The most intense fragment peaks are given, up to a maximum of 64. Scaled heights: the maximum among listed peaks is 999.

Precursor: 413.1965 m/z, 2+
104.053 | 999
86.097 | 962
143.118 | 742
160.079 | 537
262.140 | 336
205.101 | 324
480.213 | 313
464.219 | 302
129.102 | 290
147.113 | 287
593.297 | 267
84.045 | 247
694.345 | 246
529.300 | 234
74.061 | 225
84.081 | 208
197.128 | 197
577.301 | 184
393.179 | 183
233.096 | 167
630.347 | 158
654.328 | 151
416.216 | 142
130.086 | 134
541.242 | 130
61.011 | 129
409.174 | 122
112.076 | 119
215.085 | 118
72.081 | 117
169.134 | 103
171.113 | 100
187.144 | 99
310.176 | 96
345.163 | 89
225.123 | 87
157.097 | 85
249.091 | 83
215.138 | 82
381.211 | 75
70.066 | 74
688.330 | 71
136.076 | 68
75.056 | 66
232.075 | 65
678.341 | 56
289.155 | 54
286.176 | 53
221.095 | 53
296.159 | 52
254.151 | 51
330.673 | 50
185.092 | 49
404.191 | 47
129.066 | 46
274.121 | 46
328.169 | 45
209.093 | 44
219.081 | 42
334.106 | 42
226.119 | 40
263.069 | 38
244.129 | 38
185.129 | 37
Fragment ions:
immonium T: 74.061
immonium K-NH3: 84.081
immonium L/I: 86.097
immonium M: 104.053
y1-H2O: 129.102
y1-NH3: 130.086
y1: 147.113
internal LA: 185.129
internal TL-CO: 187.144
internal TL-H2O: 197.128
a2: 205.101
b2-H2O: 215.085
internal TL: 215.138
internal AM(ox): 219.081
b2: 233.096
y2-H2O: 244.129
y2: 262.140
internal M(ox)D: 263.069
internal TLA: 286.176
b3-H2O: 328.169
internal AM(ox)D: 334.106
parent-H2O++: 404.191
y3: 409.174
y4-CH4SO: 416.216
y4: 480.213
y5-CH4SO: 529.300
y5: 593.297
y6-CH4SO: 630.347
y6: 694.345
What it could be:
#1 MTLAM(ox)DK	0.99
Modifications: oxidation on M5; Elemental formula: C33H60N8O12S2; Monoisotopic mass: 824.3772 Da; Matched intensity: 58%; Bonds covered: 6 of 6; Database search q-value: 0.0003; From protein: Glycolate oxidase, subunit GlcD (ANACAC_01353, B0MCR1); Measured neutral mass: 824.378 Da

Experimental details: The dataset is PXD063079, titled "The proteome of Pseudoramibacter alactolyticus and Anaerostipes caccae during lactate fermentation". The study covers Anaerostipes caccae and Pseudoramibacter alactolyticus. Protease for the digest: trypsin. Precursors were fragmented using HCD; instrument: Q Exactive.